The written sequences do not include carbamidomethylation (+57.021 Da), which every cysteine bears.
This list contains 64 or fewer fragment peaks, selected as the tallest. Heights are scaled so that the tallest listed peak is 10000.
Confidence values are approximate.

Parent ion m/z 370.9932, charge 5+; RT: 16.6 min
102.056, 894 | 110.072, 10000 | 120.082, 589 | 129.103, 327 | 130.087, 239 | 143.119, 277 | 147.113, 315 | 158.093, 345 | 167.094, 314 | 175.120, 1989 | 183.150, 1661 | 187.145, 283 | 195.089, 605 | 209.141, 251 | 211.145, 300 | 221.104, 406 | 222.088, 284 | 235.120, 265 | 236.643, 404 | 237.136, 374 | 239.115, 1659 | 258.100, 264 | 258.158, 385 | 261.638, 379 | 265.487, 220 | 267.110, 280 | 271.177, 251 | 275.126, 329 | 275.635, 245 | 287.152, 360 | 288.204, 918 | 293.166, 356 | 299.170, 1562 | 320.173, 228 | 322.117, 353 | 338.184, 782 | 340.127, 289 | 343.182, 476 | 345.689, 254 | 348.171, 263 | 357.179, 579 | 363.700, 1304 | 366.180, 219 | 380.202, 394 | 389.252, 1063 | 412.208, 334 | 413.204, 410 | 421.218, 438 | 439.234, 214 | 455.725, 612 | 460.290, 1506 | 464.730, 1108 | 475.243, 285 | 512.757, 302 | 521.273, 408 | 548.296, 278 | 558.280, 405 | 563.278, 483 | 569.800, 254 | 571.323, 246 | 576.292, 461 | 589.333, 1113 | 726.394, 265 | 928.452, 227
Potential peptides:
  THVTHHPLSDHEATLR, probability 0.50
  THVTHHPISDHEATLR, probability 0.50
The I/L forms fit the peaks equally well.
Peaks accounted for under the best match:
  175.120 y1
  288.204 y2
  389.252 y3
  460.290 y4
  589.333 y5
  726.394 y6
  363.700 y6++
  421.218 y7++
  928.452 y8
  464.730 y8++
  521.273 y9++
  569.800 y10++
  380.202 y10+++
  239.115 b2
  338.184 b3
  439.234 b4
  576.292 b5
  357.179 b6++
  563.278 b10++
  158.093 y1-NH3
  271.177 y2-NH3
  571.323 y5-H2O
  412.208 y7-H2O++
  455.725 y8-H2O++
  512.757 y9-NH3++
  221.104 b2-H2O
  320.173 b3-H2O
  558.280 b5-H2O
  348.171 b6-H2O++
  548.296 a5
  183.150 int(PL-CO)
  209.141 int(HV-CO)
  211.145 int(PL)
  235.120 int(HP)
  237.136 int(HV)
  267.110 int(HE)
  275.126 int(HH)
  322.117 int(SDH-H2O)
  340.127 int(SDH)
  413.204 int(PLSD)
  475.243 int(HVTH)
  102.056 immonium E
  110.072 immonium H

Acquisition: This one is from Homo sapiens. Recorded for this sample: method: Q Exactive, LC-MS/MS. Proteins were digested with trypsin. Fragmentation by HCD.